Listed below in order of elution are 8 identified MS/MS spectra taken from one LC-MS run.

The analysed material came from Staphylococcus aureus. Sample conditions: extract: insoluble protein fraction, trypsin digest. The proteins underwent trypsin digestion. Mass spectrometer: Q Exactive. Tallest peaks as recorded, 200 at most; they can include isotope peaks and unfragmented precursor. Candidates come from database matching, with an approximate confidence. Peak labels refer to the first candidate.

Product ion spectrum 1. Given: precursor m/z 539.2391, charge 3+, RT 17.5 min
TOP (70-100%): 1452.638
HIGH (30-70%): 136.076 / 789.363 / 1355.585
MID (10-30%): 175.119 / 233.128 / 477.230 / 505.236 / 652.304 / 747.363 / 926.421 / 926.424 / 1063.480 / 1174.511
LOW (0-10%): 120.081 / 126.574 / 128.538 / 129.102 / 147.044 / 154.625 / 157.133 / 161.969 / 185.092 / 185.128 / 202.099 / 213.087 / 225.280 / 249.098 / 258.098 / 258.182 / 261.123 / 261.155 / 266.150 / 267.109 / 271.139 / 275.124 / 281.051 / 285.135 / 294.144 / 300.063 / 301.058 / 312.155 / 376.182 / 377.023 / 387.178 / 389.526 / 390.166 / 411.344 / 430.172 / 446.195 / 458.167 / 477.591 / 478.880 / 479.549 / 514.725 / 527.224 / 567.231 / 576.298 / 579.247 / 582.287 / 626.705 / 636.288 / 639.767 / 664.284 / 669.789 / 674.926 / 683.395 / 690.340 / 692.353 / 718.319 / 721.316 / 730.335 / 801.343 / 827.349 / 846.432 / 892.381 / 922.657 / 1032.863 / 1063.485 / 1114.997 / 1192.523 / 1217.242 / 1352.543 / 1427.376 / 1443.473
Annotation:
175.12 → y1 +R
505.24 → y4 +QSD
652.30 → y5 +F
789.36 → y6 +H
926.42 → y7 +H
1063.48 → y8 +H
1192.52 → y9 +E
1355.59 → y10 +Y
1452.64 → y11 +P
261.12 → b2 +YP
827.35 → b6
1174.51 → y9-H2O
669.79 → y10-NH3(2+)
233.13 → a2
249.10 → int EH-H2O
267.11 → int EH
275.12 → int HH
285.14 → int HF
390.17 → int PYE
430.17 → int YEH
527.22 → int PYEH
567.23 → int YEHH
664.28 → int PYEHH
801.34 → int PYEHHH
120.08 → imm(F)
136.08 → imm(Y)
Sequence: YPYEHHHFQSDR (99%)
PTMs: none; Precursor mass error: -0.6 ppm; Explained intensity: 70%; Taxon: Staphylococcus aureus
Another precursor seems to contribute: ETVGNVTDNK [z=2] - y2 261.16, y3 376.18, y4 477.23, y5 576.30, y6 690.34, y7 747.36, y8 846.43

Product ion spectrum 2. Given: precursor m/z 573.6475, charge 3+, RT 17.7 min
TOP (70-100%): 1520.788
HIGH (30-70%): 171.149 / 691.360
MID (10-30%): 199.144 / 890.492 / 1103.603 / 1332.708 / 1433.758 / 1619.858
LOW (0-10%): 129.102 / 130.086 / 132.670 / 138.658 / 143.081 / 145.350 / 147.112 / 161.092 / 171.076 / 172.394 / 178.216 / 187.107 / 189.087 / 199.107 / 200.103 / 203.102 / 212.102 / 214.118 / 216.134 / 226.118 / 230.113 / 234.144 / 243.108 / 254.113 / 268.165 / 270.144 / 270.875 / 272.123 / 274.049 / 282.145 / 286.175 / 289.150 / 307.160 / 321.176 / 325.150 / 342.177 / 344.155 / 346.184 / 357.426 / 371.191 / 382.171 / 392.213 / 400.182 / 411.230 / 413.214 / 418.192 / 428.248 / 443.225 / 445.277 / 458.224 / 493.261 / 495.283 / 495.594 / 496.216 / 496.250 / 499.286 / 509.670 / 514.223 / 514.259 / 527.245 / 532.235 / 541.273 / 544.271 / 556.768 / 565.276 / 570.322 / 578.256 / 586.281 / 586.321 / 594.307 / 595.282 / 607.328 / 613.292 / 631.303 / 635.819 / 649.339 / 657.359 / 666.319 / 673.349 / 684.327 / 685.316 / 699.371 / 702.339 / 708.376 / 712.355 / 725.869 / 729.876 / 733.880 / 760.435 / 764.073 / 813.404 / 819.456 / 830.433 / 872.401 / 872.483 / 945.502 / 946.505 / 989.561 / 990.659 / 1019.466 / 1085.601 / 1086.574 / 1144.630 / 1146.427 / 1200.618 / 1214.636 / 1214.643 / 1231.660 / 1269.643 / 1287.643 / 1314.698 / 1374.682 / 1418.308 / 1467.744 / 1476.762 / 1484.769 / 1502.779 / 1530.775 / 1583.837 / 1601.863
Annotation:
147.11 → y1 +K
234.14 → y2 +S
321.18 → y3 +S
161.09 → y3(2+)
392.21 → y4 +A
493.26 → y5 +T
594.31 → y6 +T
691.36 → y7 +P
346.18 → y7(2+)
819.46 → y8 +K
890.49 → y9 +A
989.56 → y10 +V
495.28 → y10(2+)
1103.60 → y11 +N
1231.66 → y12 +Q
1332.71 → y13 +T
1433.76 → y14 +T
1520.79 → y15 +S
1619.86 → y16 +V
199.14 → b2 +VV
286.18 → b3 +S
129.10 → y1-H2O
130.09 → y1-NH3
216.13 → y2-H2O
673.35 → y7-H2O
872.48 → y9-H2O
1085.60 → y11-H2O
1086.57 → y11-NH3
1214.64 → y12-NH3
607.33 → y12-H2O(2+)
1314.70 → y13-H2O
708.38 → y14-H2O(2+)
1502.78 → y15-H2O
268.17 → b3-H2O
712.36 → b7-H2O
171.15 → a2
171.08 → int ST-H2O
187.11 → int VS
189.09 → int ST
199.11 → int PT
203.10 → int TT
212.10 → int TQ-H2O
214.12 → int NV
230.11 → int TQ
243.11 → int QN
342.18 → int QNV
344.16 → int TQN
371.19 → int PTTA
413.21 → int QNVA
418.19 → int STTQ
428.25 → int KPTT
443.23 → int TQNV
458.22 → int PTTAS
Sequence: VVSTTQNVAKPTTASSK (99%)
PTMs: none; Precursor mass error: -0.2 ppm; Explained intensity: 81%; Taxon: Staphylococcus aureus

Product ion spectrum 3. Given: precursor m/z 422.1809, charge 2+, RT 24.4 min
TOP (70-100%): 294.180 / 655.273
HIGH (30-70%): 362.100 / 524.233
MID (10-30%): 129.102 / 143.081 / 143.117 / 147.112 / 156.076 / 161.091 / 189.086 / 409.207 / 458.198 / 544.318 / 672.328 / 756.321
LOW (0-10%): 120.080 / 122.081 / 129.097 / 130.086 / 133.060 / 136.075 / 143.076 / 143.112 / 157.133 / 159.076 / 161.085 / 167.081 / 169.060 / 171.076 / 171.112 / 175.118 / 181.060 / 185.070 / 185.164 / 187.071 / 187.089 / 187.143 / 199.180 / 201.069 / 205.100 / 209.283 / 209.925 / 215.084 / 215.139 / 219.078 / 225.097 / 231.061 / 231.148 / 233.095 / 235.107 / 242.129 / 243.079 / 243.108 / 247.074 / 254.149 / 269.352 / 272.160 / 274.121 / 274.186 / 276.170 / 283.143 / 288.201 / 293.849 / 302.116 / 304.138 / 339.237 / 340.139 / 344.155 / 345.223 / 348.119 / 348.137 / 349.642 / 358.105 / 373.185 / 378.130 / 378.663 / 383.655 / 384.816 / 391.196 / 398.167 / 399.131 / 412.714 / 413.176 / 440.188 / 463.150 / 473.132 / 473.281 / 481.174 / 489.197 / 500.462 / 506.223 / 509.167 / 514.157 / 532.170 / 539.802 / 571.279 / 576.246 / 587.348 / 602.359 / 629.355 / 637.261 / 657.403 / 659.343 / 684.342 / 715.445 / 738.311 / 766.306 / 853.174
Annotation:
147.11 → y1 +K
294.18 → y2 +F
409.21 → y3 +D
524.23 → y4 +D
655.27 → y5 +M
756.32 → y6 +T
378.66 → y6(2+)
189.09 → b2 +ST
129.10 → y1-H2O
130.09 → y1-NH3
276.17 → y2-H2O
391.20 → y3-H2O
506.22 → y4-H2O
637.26 → y5-H2O
738.31 → y6-H2O
171.08 → b2-H2O
302.12 → b3-H2O
532.17 → b5-H2O
161.09 → a2
413.18 → prec-H2O(2+)
205.10 → int TM-CO
215.08 → int TM-H2O
219.08 → int MD-CO
231.06 → int DD
233.10 → int TM
247.07 → int MD
348.12 → int TMD
362.10 → int MDD
378.13 → int DDF
463.15 → int TMDD
509.17 → int MDDF
120.08 → imm(F)
Sequence: STMDDFK (99%)
PTMs: none; Precursor mass error: -0.9 ppm; Explained intensity: 61%; Taxon: Staphylococcus aureus

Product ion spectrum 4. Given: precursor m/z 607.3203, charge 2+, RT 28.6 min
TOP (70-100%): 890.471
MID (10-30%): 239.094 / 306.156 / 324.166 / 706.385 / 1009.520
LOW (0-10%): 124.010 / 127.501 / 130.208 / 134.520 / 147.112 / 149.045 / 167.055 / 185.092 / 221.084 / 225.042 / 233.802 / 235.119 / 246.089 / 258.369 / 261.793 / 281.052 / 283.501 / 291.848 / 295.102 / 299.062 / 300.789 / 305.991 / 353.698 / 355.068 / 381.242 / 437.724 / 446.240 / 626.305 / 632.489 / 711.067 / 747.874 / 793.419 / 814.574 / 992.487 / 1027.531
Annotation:
706.39 → y6
353.70 → y6(2+)
793.42 → y7 +S
890.47 → y8 +P
1027.53 → y9 +H
324.17 → b3 +SVH
1009.52 → y9-H2O
306.16 → b3-H2O
185.09 → int PS
235.12 → int HP
Sequence: SVHPSPLSAYR (90%)
PTMs: none; Precursor mass error: +0.8 ppm; Explained intensity: 66%; Taxon: Staphylococcus aureus

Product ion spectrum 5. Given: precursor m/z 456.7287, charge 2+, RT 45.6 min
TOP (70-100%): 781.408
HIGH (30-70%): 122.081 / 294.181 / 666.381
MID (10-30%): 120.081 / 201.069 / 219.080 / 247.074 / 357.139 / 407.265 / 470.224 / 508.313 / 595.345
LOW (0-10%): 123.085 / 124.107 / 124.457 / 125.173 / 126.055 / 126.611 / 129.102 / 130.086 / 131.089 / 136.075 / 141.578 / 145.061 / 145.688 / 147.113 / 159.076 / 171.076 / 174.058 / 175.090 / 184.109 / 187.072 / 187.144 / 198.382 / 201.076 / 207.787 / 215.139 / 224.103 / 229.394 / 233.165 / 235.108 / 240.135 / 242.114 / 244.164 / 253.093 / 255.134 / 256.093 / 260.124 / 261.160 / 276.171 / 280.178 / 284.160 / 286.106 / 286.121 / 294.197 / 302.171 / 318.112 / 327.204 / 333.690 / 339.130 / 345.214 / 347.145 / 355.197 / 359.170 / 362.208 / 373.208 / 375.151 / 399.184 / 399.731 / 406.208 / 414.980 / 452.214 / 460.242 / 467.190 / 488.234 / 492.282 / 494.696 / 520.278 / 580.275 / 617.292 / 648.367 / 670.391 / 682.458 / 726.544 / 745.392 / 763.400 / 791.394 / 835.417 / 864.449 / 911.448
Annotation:
147.11 → y1 +K
294.18 → y2 +F
407.27 → y3 +L
508.31 → y4 +T
595.35 → y5 +S
666.38 → y6 +A
333.69 → y6(2+)
781.41 → y7 +D
247.07 → b2 +MD
318.11 → b3 +A
129.10 → y1-H2O
130.09 → y1-NH3
276.17 → y2-H2O
648.37 → y6-H2O
763.40 → y7-H2O
219.08 → a2
159.08 → int AS
187.07 → int DA
187.14 → int TL-CO
215.14 → int TL
233.17 → int LF-CO
242.11 → int AST-H2O
260.12 → int AST
261.16 → int LF
284.16 → int STL-H2O
302.17 → int STL
362.21 → int TLF
373.21 → int ASTL
375.15 → int DAST
120.08 → imm(F)
131.09 → y1-NH3 iso1
Sequence: MDASTLFK (99%)
PTMs: none; Precursor mass error: +0.6 ppm; Explained intensity: 64%; Taxon: Staphylococcus aureus

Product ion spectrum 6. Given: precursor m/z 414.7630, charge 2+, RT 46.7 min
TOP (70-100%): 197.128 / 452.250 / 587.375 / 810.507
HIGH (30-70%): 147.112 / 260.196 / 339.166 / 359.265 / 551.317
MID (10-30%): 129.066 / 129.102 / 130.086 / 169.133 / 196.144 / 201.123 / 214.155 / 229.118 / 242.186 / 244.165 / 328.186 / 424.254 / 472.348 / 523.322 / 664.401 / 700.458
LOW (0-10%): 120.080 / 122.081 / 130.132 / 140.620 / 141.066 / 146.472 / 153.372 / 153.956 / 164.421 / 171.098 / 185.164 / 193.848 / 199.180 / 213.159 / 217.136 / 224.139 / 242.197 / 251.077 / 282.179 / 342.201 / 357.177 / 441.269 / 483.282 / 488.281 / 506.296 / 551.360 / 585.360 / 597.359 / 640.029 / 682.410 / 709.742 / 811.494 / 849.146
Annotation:
147.11 → y1 +K
260.20 → y2 +L
359.27 → y3 +V
472.35 → y4 +L
587.38 → y5 +D
700.46 → y6 +I
357.18 → b3 +QID
682.41 → b6 +LVL
129.10 → y1-H2O
130.09 → y1-NH3
242.19 → y2-H2O
224.14 → b2-H2O
339.17 → b3-H2O
452.25 → b4-H2O
551.32 → b5-H2O
664.40 → b6-H2O
214.16 → a2
185.16 → int LV-CO
201.12 → int ID-CO
213.16 → int LV
229.12 → int ID
328.19 → int DLV
342.20 → int IDL
441.27 → int IDLV
Sequence: QIDLVLK (99%)
PTMs: none; Precursor mass error: -0.2 ppm; Explained intensity: 68%

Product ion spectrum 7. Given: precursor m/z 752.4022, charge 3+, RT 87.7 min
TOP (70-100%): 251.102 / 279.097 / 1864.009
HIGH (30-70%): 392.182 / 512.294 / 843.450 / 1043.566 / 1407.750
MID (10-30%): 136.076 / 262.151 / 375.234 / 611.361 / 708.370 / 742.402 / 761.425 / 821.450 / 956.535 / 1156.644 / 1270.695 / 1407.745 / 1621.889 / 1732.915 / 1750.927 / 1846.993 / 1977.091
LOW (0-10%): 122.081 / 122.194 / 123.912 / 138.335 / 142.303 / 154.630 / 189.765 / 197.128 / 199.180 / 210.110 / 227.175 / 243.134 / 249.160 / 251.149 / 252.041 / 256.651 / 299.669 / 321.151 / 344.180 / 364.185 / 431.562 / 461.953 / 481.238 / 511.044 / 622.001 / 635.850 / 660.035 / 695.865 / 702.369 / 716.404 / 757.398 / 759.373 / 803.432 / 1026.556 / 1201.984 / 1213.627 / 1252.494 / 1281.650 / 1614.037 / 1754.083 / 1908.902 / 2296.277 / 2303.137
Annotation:
262.15 → y2 +SR
375.23 → y3 +L
512.29 → y4 +H
256.65 → y4(2+)
611.36 → y5 +V
742.40 → y6 +M
843.45 → y7 +T
956.54 → y8 +L
1043.57 → y9 +S
1156.64 → y10 +I
1270.70 → y11 +N
635.85 → y11(2+)
1407.75 → y12 +H
1621.89 → y14 +TL
1750.93 → y15 +E
1864.01 → y16 +I
1977.09 → y17 +I
279.10 → b2 +DY
392.18 → b3 +I
757.40 → b13(2+)
695.87 → y12-NH3(2+)
1732.92 → y15-H2O
1846.99 → y16-NH3
1281.65 → b11-H2O
251.10 → a2
364.19 → a3
199.18 → int II-CO
227.18 → int II
243.13 → int IE
251.15 → int LH
344.18 → int IET
481.24 → int ETLH
136.08 → imm(Y)
Sequence: DYIIETLHNISLTMVHLSR (99%)
PTMs: none; Precursor mass error: +3.0 ppm; Explained intensity: 79%; Taxon: Staphylococcus aureus

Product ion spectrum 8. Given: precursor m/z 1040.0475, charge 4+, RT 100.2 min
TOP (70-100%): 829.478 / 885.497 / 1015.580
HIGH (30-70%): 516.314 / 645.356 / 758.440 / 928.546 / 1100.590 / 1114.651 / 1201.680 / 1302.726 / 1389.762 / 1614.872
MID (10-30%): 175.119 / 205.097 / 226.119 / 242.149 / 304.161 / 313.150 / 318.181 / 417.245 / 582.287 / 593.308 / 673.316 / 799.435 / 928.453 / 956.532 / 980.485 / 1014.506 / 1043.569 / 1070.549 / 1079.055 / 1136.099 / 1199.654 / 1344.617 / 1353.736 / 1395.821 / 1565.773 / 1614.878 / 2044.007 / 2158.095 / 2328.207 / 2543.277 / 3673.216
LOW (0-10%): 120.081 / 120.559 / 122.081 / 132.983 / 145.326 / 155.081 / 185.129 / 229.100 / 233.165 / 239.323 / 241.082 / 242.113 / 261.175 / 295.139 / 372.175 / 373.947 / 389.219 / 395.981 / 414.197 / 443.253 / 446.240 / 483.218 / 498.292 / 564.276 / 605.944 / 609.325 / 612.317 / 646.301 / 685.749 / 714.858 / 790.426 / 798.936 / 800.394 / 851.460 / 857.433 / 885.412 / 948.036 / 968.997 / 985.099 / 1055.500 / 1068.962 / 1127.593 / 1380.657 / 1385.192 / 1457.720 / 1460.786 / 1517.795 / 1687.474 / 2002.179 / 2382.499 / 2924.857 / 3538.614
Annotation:
175.12 → y1 +R
304.16 → y2 +E
417.25 → y3 +L
516.31 → y4 +V
645.36 → y5 +E
758.44 → y6 +L
829.48 → y7 +A
928.55 → y8 +V
1015.58 → y9 +S
1114.65 → y10 +V
1201.68 → y11 +S
1302.73 → y12 +T
1389.76 → y13 +S
1460.79 → y14 +A
1614.87 → y16 +PG
851.46 → y17(2+) +S
205.10 → b2 +GF
318.18 → b3 +I
446.24 → b4 +Q
593.31 → b5 +F
2044.01 → b19
1079.06 → b20(2+) +L
2543.28 → b24
798.94 → y16-H2O(2+)
1070.55 → b20-NH3(2+)
155.08 → int PG
185.13 → int IA
226.12 → int PGA
242.11 → int SPG
242.15 → int IQ
313.15 → int SPGA
389.22 → int FIQ
414.20 → int PGAST
120.08 → imm(F)
Sequence: GFIQFGTEVVNSQDHTVIALLGESPGASTSVSVALEVLER (90%)
PTMs: none; Precursor mass error: +6.7 ppm; Explained intensity: 54%; Taxon: Staphylococcus aureus